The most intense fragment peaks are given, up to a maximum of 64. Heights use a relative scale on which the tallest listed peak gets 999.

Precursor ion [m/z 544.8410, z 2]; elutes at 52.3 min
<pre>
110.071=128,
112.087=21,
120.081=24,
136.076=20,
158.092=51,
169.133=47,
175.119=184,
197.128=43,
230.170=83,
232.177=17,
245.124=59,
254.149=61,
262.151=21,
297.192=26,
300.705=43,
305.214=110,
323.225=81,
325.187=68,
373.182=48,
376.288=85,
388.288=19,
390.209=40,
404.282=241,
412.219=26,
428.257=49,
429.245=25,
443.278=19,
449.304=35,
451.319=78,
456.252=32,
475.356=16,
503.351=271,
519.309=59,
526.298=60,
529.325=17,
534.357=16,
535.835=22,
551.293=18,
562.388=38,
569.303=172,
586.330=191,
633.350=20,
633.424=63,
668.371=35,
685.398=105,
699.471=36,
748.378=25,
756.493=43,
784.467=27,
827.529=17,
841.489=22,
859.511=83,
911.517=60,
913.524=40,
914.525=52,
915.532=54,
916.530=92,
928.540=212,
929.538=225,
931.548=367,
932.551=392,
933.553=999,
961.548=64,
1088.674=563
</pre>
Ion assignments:
| m/z | ion |
|---|---|
| 175.119 | y1 +R |
| 262.151 | y2 +S |
| 390.209 | y4 +GA |
| 586.330 | y6 +PV |
| 685.398 | y7 +V |
| 404.282 | b1 +[+304.2071]-V |
| 503.351 | b2 +V |
| 699.471 | b4 +PV |
| 756.493 | b5 +G |
| 827.529 | b6 +A |
| 158.092 | y1-NH3 |
| 245.124 | y2-NH3 |
| 373.182 | y4-NH3 |
| 569.303 | y6-NH3 |
| 668.371 | y7-NH3 |
| 376.288 | a1 |
| 475.356 | a2 |
| 535.835 | prec-H2O^2+ |
| 1088.674 | prec |
| 254.149 | int(PVG) |
| 325.187 | int(PVGA) |
| 412.219 | int(PVGAS) |
| 112.087 | immonium R-NH3 |
| 305.214 | tag ion |
Peptide candidates:
1. [+304.2071]-VVPVGASR | very high
PTMs: a TMTpro tag on the N-terminus | Calculated monoisotopic mass: 1087.6674 Da | Explained intensity: 40% | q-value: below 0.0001 | Protein: Suppressor of SWI4 1 homolog (Ppan, Q91YU8) | Location: 201-208 | Protein's organism: Mus musculus | Stretches of unproven order: P3-V4

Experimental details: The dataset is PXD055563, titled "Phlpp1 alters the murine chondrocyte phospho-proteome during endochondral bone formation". The biological material was derived from Mus musculus. Digested with trypsin. Instrument used: Orbitrap Fusion Lumos.